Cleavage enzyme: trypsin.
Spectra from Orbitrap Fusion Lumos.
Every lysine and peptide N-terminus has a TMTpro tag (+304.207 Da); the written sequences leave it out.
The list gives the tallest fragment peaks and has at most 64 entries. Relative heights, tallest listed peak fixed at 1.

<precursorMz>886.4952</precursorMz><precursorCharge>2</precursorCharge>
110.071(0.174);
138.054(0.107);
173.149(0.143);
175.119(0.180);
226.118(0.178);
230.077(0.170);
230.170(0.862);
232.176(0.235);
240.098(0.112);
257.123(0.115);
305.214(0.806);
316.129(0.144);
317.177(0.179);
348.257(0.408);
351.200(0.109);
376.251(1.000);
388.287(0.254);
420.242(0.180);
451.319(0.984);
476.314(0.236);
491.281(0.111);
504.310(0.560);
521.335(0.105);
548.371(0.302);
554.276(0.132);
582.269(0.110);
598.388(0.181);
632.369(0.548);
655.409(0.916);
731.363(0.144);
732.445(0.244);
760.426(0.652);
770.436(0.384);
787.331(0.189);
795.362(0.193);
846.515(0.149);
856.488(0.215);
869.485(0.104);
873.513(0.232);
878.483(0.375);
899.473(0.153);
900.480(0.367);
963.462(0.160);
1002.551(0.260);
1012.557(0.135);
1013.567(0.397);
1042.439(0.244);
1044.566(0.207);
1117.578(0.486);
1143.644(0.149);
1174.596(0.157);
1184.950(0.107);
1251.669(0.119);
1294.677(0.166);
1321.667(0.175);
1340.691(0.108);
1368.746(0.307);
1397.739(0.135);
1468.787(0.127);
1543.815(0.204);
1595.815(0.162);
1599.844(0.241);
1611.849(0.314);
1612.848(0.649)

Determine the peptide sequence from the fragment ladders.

With m/z 886.4952 and charge 2+, the precursor has a neutral mass of 1770.976 Da.

y series, read from the C-terminus, starting from water plus a proton (19.018):
y1 451.319: +432.301 = K(+304.21)
y2 598.388: +147.069 = F
y3 655.409: +57.021 = G
y4 770.436: +115.027 = a mass that would fit D
y5 899.473: +129.037 = E
y6 1012.557: +113.084 = L/I
From the final y ion to the whole peptide (MH+): 759.43 = residues not identified by this step

From the N-terminus, the b series, with one proton (1.007) as its origin:
b1 376.251: +375.244 = A with the terminal +304.21
b2 504.310: +128.059 = Q
b3 632.369: +128.059 = Q
b4 760.426: +128.057 = Q
b5 873.513: +113.087 = L/I
b6 1002.551: +129.038 = E
b7 1117.578: +115.027 = a mass that would fit D
b8 1174.596: +57.018 = G
b9 1321.667: +147.071 = F
Subtracting water and the last b ion from MH+: 432.31 = K(+304.21)

The steps fix AQQQLE[gap 115.027]GFK, where a mass stands for residues that they leave open. L = Leu or Ile.

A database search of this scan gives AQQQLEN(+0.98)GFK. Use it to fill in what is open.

115.027: N(+0.98), 115.027 by calculation
The whole peptide comes to 1770.976 Da, against 1770.976 measured.

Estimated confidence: 99%
Interpreted peaks: 257.12 = internal QQ, 305.21 = intact tag, 348.26 = a1+, 376.25 = b1+, 451.32 = y1+, 476.31 = a2+, 504.31 = b2+, 598.39 = y2+, 632.37 = b3+, 655.41 = y3+, 760.43 = b4+, 770.44 = y4+, 856.49 = b5-NH3+, 873.51 = b5+, 899.47 = y5+, 1002.55 = b6+, 1012.56 = y6+, 1117.58 = b7+, 1174.60 = b8+, 1321.67 = b9+